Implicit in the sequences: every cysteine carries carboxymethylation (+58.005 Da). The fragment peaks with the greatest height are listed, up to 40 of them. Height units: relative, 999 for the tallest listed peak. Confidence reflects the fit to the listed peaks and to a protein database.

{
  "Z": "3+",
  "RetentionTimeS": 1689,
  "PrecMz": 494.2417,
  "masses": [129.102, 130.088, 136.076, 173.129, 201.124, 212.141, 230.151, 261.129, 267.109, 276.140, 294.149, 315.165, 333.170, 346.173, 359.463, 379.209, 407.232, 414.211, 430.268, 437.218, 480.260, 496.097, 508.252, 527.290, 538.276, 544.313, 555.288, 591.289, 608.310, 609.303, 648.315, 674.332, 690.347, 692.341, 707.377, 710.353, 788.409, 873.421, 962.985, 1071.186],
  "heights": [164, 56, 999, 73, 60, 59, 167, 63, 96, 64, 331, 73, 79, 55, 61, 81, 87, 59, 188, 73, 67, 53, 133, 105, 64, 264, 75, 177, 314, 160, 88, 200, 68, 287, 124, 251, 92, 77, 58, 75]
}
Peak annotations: [(294.149, "y(2)+ +M(+15.99)K"), (407.232, "y(3)+ +I"), (608.310, "y(5)+ +NS"), (379.209, "b(4)+"), (508.252, "b(5)+ +E"), (609.303, "b(6)+ +T"), (710.353, "b(7)+ +T"), (873.421, "b(8)+ +Y"), (129.102, "y(1)-H2O+"), (130.088, "y(1)-NH3+"), (230.151, "y(2)-CH4SO+"), (276.140, "y(2)-H2O+"), (430.268, "y(4)-CH4SO+"), (544.313, "y(5)-CH4SO+"), (707.377, "y(6)-CH4SO+"), (591.289, "b(6)-H2O+"), (692.341, "b(7)-H2O+"), (480.260, "a(5)+"), (173.129, "internal SI-CO"), (201.124, "internal SI"), (261.129, "internal IM(+15.99)"), (267.109, "internal HE"), (437.218, "internal GIHE"), (136.076, "Imm-Y")]
Likeliest peptide: AGIHETTYNSIM(+15.99)K
Posterior probability: 0.50
Alternative assignments: AGLHETTYNSIM(+15.99)K 0.50
Leucine and isoleucine cannot be told apart here.
Observed mass: 1479.703 Da

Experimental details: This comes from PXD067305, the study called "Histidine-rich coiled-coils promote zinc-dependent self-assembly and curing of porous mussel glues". Biological source: Mytilus edulis. Protease: trypsin. Spectra from Orbitrap Fusion.